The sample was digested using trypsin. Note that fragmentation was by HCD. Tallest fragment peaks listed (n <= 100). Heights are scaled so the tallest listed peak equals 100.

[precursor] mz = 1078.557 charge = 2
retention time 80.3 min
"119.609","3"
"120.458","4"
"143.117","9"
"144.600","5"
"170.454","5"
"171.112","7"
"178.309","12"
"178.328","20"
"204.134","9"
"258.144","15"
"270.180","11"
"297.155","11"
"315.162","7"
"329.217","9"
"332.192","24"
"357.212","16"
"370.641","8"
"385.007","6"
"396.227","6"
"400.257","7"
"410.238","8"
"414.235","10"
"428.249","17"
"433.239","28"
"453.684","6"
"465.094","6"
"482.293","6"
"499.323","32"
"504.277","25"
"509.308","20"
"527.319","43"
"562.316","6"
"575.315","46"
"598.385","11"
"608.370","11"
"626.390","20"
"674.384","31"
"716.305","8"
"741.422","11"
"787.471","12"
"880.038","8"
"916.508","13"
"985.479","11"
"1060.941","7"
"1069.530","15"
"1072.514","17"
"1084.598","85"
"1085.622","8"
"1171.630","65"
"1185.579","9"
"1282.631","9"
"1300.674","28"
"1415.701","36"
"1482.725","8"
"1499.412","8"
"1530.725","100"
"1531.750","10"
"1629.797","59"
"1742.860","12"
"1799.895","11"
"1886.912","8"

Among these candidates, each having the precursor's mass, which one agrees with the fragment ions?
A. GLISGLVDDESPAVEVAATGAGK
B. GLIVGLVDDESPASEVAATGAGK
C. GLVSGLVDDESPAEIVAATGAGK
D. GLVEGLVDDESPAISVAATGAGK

Answer: C (GLVSGLVDDESPAEIVAATGAGK). How many b and y ions match? 9 for A, 8 for B, 27 for C and 11 for D.

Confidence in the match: near certain, 99%
Annotated peaks: y2 at 204.13; y4 at 332.19; y5 at 433.24; y6 at 504.28; y7 at 575.32; y8 at 674.38; y9 at 787.47; y10 at 916.51; y12 at 1084.60; y13 at 1171.63; y14 at 1300.67; y15 at 1415.70; y16 at 1530.73; y17 at 1629.80; y18 at 1742.86; y19 at 1799.90; y20 at 1886.91; b2 at 171.11; b3 at 270.18; b4 at 357.21; b5 at 414.24; b6 at 527.32; b7 at 626.39; b8 at 741.42; b10 at 985.48; b11 at 1072.51; b15 at 1482.73; y3-17 at 258.14; y4-17 at 315.16; b5-18 at 396.23; b6-18 at 509.31; b7-18 at 608.37; a2 at 143.12; a4 at 329.22; a6 at 499.32